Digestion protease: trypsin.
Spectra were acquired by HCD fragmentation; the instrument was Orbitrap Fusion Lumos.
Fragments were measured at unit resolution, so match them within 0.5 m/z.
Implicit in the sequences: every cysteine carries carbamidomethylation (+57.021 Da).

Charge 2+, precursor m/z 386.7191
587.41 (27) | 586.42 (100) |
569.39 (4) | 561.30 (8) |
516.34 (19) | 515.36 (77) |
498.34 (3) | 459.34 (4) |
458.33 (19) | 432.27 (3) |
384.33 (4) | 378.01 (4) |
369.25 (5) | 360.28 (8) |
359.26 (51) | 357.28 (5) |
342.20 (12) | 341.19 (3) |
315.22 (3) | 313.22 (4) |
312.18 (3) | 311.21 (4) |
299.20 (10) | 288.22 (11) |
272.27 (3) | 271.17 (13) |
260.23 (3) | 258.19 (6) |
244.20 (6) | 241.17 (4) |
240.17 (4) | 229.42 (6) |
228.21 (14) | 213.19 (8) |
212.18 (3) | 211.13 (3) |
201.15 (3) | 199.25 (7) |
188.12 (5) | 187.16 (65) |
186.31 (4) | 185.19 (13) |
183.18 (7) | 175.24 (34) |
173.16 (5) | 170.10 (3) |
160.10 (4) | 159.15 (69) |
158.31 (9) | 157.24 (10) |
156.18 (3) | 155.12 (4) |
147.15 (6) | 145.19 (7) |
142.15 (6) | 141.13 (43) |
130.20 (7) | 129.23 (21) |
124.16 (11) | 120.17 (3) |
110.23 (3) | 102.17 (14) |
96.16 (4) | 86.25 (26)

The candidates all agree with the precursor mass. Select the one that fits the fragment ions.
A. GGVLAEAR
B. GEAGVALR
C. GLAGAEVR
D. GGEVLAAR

B. Matching the b and y ions to the spectrum gives 1 for A, 10 for B, 2 for C and 2 for D.

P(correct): 0.99
Interpreted peaks:
| m/z | ion |
|---|---|
| 86.25 | imm(L/I) |
| 157.24 | y1-H2O |
| 159.15 | a2 |
| 175.24 | y1 |
| 187.16 | b2 |
| 240.17 | b3-H2O |
| 271.17 | y2-NH3 |
| 288.22 | y2 |
| 315.22 | b4 |
| 342.20 | y3-NH3 |
| 359.26 | y3 |
| 360.28 | y3 13C |
| 458.33 | y4 |
| 459.34 | y4 13C |
| 498.34 | y5-NH3 |
| 515.36 | y5 |
| 516.34 | y5 13C |
| 569.39 | y6-NH3 |
| 586.42 | y6 |
| 587.41 | y6 13C |